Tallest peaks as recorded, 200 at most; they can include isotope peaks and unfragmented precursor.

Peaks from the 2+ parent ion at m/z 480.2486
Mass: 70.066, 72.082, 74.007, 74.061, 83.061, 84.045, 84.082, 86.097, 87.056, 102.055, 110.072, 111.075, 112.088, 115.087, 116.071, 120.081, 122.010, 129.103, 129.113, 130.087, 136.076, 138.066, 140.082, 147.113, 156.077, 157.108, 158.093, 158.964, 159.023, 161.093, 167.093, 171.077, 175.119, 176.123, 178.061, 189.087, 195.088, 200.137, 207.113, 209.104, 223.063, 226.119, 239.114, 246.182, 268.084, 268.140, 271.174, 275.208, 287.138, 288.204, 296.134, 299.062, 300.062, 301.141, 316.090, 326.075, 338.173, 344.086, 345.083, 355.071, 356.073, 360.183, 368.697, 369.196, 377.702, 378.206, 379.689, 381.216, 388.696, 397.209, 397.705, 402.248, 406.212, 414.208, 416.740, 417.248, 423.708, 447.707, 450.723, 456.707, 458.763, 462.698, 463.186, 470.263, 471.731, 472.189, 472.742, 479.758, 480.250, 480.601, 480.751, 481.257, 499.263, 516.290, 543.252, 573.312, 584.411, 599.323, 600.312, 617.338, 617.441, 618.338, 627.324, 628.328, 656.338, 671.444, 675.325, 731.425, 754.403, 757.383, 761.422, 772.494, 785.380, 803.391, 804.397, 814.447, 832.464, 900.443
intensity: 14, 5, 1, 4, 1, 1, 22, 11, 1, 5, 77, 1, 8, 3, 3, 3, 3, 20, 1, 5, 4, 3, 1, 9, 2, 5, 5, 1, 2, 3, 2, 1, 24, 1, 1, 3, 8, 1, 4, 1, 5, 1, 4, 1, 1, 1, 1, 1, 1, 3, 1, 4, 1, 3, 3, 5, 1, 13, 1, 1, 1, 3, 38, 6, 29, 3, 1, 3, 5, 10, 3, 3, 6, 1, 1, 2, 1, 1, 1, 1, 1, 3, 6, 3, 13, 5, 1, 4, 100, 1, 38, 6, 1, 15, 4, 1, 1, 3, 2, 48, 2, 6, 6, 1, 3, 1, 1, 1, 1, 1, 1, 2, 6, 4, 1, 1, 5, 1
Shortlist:
1. RQEELER - very weak
2. RQEELQ(deam)R - very weak
3. RQEEELR - very weak
Different peptides fit this precursor.
Annotated peaks (first sequence): y(1)+ +R 175.12, y(3)+ +LE 417.25, y(5)+ +EE 675.33, y(5)++ 338.17, y(6)+ +Q 803.39, b(3)+ +RQE 414.21, b(4)+ +E 543.25, b(5)+ +L 656.34, b(6)+ +E 785.38, y(1)-H2O+ 157.11, y(1)-NH3+ 158.09, y(2)-NH3+ 287.14, b(2)-NH3+ 268.14, a(1)+ 129.11, a(6)+ 757.38, p-NH3++ 471.73, p++ 480.25, immonium E-H2O 84.05, immonium L/I 86.10, immonium E 102.06, immonium R-NH3 112.09, y(1)+ isotope 176.12, p++ isotope 480.75, p++ 2nd isotope 481.26, y(6)+ isotope 804.40

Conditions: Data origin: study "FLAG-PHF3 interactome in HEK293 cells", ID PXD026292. The sample analysed here came from Homo sapiens. Sample conditions: strain: HEK293T; material: cells (anti-FLAG immunoprecipitate); time: 48 h after transfection; extract: glycine eluate, trypsin digest. Proteins were proteolysed with trypsin. Acquired on Q Exactive with HCD.